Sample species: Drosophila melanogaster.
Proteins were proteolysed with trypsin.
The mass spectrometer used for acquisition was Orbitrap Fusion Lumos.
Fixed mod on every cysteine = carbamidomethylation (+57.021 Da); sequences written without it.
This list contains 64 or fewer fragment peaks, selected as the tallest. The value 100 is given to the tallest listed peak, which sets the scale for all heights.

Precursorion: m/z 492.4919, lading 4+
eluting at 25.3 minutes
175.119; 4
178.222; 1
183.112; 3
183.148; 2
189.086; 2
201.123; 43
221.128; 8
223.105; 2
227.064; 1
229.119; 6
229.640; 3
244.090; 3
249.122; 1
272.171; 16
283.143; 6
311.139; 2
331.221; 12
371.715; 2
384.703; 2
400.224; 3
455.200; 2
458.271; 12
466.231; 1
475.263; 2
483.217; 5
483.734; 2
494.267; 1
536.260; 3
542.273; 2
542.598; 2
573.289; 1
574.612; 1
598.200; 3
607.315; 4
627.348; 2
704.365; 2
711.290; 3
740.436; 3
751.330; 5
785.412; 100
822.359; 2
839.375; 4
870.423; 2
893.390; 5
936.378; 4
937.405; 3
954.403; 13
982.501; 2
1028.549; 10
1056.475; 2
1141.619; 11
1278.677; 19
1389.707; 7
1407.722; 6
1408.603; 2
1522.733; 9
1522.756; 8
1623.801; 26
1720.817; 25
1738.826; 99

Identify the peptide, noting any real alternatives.
1. DLDTDEHIKDPIEDRR (99%)

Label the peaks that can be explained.
175.119 = y1+ | 331.221 = y2+ | 785.412 = y6+ | 1028.549 = y8+ | 1141.619 = y9+ | 1278.677 = y10+ | 1407.722 = y11+ | 704.365 = y11++ | 1522.756 = y12+ | 1623.801 = y13+ | 1738.826 = y14+ | 229.119 = b2+ | 384.703 = y6-NH3++ | 1389.707 = y11-H2O+ | 1720.817 = y14-H2O+ | 201.123 = a2+ | 494.267 = internal HIKD